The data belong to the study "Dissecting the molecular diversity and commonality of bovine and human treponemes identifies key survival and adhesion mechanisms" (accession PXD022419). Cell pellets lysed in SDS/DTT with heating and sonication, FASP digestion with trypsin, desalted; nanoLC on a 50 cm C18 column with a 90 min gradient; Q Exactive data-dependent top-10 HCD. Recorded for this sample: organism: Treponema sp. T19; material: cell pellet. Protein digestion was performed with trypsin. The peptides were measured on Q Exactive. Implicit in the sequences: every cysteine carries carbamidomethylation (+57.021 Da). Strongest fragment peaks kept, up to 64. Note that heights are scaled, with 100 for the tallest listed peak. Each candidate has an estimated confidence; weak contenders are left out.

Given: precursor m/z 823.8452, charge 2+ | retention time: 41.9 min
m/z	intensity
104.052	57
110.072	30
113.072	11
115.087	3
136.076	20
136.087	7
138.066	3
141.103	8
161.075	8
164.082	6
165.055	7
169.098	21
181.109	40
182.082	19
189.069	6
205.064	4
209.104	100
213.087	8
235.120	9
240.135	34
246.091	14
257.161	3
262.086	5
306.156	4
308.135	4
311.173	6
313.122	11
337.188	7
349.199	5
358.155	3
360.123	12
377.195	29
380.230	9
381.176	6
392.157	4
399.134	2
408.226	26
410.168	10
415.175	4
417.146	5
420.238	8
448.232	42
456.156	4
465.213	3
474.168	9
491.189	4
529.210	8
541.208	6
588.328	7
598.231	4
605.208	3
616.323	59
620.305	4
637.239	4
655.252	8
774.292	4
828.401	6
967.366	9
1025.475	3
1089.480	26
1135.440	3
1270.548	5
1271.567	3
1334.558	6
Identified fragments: 104.05 = imm M, 110.07 = imm H, 136.08 = imm Y, 141.10 = internal AP-28, 161.08 = internal GM-28, 169.10 = internal AP, 181.11 = a2, 182.08 = y1, 189.07 = internal GM, 205.06 = internal M[Oxidation]G, 209.10 = b2, 213.09 = internal PD, 240.14 = internal APA, 246.09 = internal GGM, 262.09 = internal M[Oxidation]GG, 306.16 = b3, 311.17 = internal APAA, 313.12 = y2, 337.19 = internal PAAP, 349.20 = a4, 360.12 = internal PDM[Oxidation], 377.20 = b4, 381.18 = internal PAPD, 408.23 = internal PAAPA, 417.15 = internal PDM[Oxidation]G, 420.24 = a5, 448.23 = b5, 474.17 = internal PDM[Oxidation]GG, 588.33 = a7, 605.21 = internal PDM[Oxidation]GGM, 616.32 = b7, 828.40 = b9, 967.37 = y10-64, 1025.48 = b12-64, 1089.48 = b12, 1334.56 = b15
Assignment: HAPAAPAPDM[Oxidation]GGMGGMY, almost certain
Calculated monoisotopic mass: 1645.6687 Da
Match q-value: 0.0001
Source protein: Chaperonin GroEL (groEL, A0AA87TFM2)